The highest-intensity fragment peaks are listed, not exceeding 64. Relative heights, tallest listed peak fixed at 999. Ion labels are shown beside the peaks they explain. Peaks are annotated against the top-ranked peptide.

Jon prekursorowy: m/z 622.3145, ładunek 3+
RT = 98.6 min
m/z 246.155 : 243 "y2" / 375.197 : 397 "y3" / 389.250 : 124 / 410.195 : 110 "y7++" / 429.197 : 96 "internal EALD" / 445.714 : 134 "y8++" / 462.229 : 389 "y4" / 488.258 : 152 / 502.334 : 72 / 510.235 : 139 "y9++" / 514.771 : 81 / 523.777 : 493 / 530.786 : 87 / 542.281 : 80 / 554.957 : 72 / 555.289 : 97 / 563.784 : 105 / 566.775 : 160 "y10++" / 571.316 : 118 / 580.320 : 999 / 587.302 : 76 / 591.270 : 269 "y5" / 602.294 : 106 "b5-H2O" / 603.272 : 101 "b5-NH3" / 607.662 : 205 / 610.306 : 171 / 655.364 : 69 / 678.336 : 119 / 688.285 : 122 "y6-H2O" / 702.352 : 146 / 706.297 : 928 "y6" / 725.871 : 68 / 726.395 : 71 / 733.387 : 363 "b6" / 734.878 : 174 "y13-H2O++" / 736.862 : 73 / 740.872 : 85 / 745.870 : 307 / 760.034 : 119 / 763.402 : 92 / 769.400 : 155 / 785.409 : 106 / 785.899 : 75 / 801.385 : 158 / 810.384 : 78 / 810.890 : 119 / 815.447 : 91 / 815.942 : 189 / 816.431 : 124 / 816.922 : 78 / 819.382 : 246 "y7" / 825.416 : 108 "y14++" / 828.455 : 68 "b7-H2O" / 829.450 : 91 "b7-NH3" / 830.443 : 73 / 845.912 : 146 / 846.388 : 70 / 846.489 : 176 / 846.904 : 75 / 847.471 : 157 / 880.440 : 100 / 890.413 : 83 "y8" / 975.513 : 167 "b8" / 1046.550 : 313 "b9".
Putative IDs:
1. NTYQILLEALDESEAR, almost certain, 99%
Molecular formula: C80H129N21O30
Calculated mass: 1863.9214 Da
Error: +0.1 ppm
Matched intensity: 44%
Observed mass: 1863.922 Da

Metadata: Conditions of this sample: organism: acid mine drainage microbial community; material: biofilm; time: time point 0; setting: laboratory bioreactor, 40 °C, aerobic. Protease: trypsin. Fragmentation was carried out by CID, with LTQ Orbitrap Velos as the instrument.